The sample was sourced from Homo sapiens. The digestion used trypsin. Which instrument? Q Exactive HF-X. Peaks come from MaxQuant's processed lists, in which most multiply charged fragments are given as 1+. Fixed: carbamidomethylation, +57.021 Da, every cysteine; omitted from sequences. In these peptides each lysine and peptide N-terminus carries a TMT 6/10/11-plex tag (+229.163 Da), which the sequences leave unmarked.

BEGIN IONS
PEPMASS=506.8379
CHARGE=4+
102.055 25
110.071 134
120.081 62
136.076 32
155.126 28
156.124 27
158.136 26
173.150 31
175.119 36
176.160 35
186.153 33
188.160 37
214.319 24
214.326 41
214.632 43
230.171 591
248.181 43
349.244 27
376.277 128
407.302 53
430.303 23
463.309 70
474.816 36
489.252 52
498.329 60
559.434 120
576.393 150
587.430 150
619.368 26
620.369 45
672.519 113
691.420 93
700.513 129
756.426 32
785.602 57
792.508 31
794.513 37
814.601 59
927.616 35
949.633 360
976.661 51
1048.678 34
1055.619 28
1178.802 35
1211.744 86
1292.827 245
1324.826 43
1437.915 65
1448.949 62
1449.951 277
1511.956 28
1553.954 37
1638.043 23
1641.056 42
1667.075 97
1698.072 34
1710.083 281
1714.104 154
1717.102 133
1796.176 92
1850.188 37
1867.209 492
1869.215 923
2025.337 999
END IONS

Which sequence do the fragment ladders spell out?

Precursor record: m/z 506.8379 | charge 4+ | neutral mass 2023.322 Da.

y ladder (C-terminus first), start = water + proton (19.018):
y1 376.277: +357.259 = K(+229.16)
y2 463.309: +87.032 = S
y3 576.393: +113.084 = L/I
y4 691.420: +115.027 = D
y5 1048.678: +357.258 = K(+229.16)
y6 1211.744: +163.066 = Y
y7 1324.826: +113.082 = L/I
y8 1437.915: +113.089 = L/I
How far from the last y ion to MH+? 586.41 = K(+229.16) with the terminal +229.16

b series from the N-terminal end, starting value H+ (1.007):
b1 587.430: +586.423 = K(+229.16) with the terminal +229.16
b2 700.513: +113.083 = L/I
b4 976.661: +276.148 = possibly L/I + Y (order not shown)
b6 1448.949: +472.288 = possibly D + K(+229.16) (order not shown)
Spacing between the final b ion and MH+ minus water: 557.37 = an unread stretch

The matched sequence, KLLYKDLSK, has a theoretical mass of 2023.322 Da. Caveat: nothing in these steps tells L from I.

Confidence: near certain, 99%
What each peak is: 376.277 -> y(1), 463.309 -> y(2), 576.393 -> y(3), 691.420 -> y(4), 1048.678 -> y(5), 1211.744 -> y(6), 1324.826 -> y(7), 1437.915 -> y(8), 587.430 -> b(1), 700.513 -> b(2), 407.302 -> b(3)++, 976.661 -> b(4), 1448.949 -> b(6), 559.434 -> a(1), 672.519 -> a(2), 785.602 -> a(3), 136.076 -> Imm-Y, 230.171 -> tag ion